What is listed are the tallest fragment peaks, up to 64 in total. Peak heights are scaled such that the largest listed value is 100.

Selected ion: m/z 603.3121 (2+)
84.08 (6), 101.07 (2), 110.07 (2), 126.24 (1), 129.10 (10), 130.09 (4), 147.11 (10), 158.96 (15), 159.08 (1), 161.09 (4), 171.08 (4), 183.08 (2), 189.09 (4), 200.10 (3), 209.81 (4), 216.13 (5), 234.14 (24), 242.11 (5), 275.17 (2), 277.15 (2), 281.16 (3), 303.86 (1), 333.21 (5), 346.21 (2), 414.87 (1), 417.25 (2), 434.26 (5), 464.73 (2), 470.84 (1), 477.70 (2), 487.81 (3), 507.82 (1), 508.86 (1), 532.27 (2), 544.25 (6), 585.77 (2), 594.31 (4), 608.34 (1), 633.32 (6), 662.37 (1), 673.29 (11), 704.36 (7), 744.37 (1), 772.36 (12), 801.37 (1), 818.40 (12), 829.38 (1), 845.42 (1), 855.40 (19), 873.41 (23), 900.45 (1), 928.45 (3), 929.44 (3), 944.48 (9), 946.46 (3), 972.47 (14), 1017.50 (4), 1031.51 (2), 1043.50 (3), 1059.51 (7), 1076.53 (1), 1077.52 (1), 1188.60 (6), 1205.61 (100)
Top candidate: RGQSDEVTVSK
Confidence: firm, 99%
Elemental formula: C48H84N16O20; Calculated mass: 1204.6048 Da; Precursor mass error: +4.0 ppm; Intensity explained: 69%; Protein match: Glucose/ribitol dehydrogenase family protein (sdr-1, A0A060HH82); Precursor neutral mass: 1204.610 Da
Peaks accounted for: {"84.08": "Imm-K-17", "101.07": "Imm-Q", "129.10": "y1-18", "130.09": "y1-17", "147.11": "y1", "216.13": "y2-18", "234.14": "y2", "333.21": "y3", "434.26": "y4", "544.25": "b5", "594.31": "precursor-18^2", "662.37": "y6", "673.29": "b6", "744.37": "a7", "772.36": "b7", "845.42": "a8", "855.40": "b8-18", "873.41": "b8", "944.48": "a9", "972.47": "b9", "1031.51": "a10", "1059.51": "b10", "1205.61": "precursor"}

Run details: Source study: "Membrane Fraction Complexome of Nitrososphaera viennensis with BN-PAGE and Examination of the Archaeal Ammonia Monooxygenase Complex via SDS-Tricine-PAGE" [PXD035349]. The sample derives from Nitrososphaera viennensis EN76. The sample: strain: EN76; material: membrane fraction; medium: freshwater medium with ammonium chloride and pyruvate; setting: continuous bioreactor culture; extract: n-dodecyl-beta-D-maltoside solubilised membrane proteins, gel bands. The protein sample was treated with trypsin for digestion. The measurements were made on Q Exactive HF. Processing: isotope clusters collapsed and converted to charge 1; other peaks left as measured.